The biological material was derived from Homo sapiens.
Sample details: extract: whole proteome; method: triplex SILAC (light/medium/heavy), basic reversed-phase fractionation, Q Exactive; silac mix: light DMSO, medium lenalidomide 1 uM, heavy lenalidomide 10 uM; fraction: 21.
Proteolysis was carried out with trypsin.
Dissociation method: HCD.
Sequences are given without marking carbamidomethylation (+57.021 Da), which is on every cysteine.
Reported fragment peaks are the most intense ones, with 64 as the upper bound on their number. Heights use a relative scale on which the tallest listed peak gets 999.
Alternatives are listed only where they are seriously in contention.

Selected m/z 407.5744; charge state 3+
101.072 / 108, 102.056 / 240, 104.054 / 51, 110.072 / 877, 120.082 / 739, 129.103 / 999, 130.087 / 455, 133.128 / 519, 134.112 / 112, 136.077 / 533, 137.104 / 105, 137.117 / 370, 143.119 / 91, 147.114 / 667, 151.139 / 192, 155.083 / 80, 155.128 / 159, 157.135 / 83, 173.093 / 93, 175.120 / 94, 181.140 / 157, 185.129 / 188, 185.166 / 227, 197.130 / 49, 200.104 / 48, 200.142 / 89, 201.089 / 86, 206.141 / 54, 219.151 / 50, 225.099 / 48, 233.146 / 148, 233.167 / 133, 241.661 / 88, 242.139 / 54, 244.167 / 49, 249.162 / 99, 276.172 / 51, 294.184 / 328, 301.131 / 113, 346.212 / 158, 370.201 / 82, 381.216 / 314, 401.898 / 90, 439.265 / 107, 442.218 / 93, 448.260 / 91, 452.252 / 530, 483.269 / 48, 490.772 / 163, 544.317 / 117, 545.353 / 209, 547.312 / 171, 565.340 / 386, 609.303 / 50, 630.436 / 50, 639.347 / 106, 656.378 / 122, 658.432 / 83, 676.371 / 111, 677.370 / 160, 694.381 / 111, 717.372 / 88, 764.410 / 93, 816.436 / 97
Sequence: KKAQAELASFK
Match confidence: very strong
Modified residues: none | Intensity explained: 49% | From protein: Golgin subfamily B member 1 (GOLGB1, Q14789) | Residues: 2071-2081 | Species: Homo sapiens | Precursor neutral mass: 1219.701 Da
Peaks accounted for:
  101.072 Q immonium
  102.056 E immonium
  120.082 F immonium
  129.103 b2²⁺
  130.087 y1-NH3
  147.114 y1
  157.135 int LA-CO
  173.093 int AE-CO
  185.129 int LA
  200.104 int AQ
  200.142 int KA
  201.089 int AE
  276.172 y2-H2O
  294.184 y2
  381.216 y3
  401.898 parent-NH3³⁺
  439.265 b4-NH3
  452.252 y4
  565.340 y5
  639.347 b6-NH3
  656.378 b6
  676.371 y6-H2O
  694.381 y6